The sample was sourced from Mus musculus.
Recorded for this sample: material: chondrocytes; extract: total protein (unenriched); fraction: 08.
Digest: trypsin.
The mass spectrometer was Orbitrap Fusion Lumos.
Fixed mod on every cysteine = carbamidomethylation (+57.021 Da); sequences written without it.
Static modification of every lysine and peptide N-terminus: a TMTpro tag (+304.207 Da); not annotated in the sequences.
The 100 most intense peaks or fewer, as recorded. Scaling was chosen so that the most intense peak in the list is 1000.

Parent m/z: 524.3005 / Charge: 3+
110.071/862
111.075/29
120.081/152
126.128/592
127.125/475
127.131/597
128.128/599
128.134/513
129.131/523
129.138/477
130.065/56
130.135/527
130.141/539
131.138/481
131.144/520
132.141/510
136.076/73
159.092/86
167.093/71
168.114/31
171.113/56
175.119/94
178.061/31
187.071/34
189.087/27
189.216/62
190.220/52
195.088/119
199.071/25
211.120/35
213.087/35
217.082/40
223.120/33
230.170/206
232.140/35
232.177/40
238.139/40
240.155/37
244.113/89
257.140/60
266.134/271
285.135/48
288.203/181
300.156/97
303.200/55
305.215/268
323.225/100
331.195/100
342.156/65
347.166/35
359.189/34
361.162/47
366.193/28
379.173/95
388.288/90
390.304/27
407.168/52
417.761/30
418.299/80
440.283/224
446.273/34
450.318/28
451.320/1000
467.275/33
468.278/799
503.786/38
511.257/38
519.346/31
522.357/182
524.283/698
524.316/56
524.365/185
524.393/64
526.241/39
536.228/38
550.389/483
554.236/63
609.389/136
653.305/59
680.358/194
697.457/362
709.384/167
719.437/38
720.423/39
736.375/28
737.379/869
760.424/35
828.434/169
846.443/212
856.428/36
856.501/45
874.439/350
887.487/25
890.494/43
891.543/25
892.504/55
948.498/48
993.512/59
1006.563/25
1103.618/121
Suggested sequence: YPN[+0.9840]GHFVK [almost certain]
Error: -0.2 ppm
Share of listed intensity explained: 75%
Bond coverage: 7 of 7
Source protein: Exosome complex exonuclease RRP44 (Dis3, Q9CSH3)
Location: 411-418
Taxon: Mus musculus
Order taken from the database: none
Peak identities:
ion	m/z
imm(H)	110.071
imm(H) isotope	111.075
imm(F)	120.081
tag reporter	126.128
tag reporter	127.125
tag reporter	127.131
tag reporter	128.128
tag reporter	128.134
tag reporter	129.131
tag reporter	129.138
tag reporter	130.135
tag reporter	130.141
tag reporter	131.138
tag reporter	131.144
tag reporter	132.141
imm(Y)	136.076
internal-GH-CO	167.093
internal-GH	195.088
internal-PN[+0.9840]	213.087
internal-HF-CO	257.140
internal-HF	285.135
intact tag	305.215
internal-GHF	342.156
internal-PN[+0.9840]GH	407.168
y4++	417.761
a1	440.283
y5++	446.273
y1	451.320
b1	468.278
y6++	503.786
b6++	511.257
y2	550.389
internal-PN[+0.9840]GHF	554.236
internal-PN[+0.9840]GHFV	653.305
b3	680.358
y3	697.457
a4	709.384
b4	737.379
a5	846.443
b5-H2O	856.428
b5	874.439
y5	891.543
y6	1006.563
y7	1103.618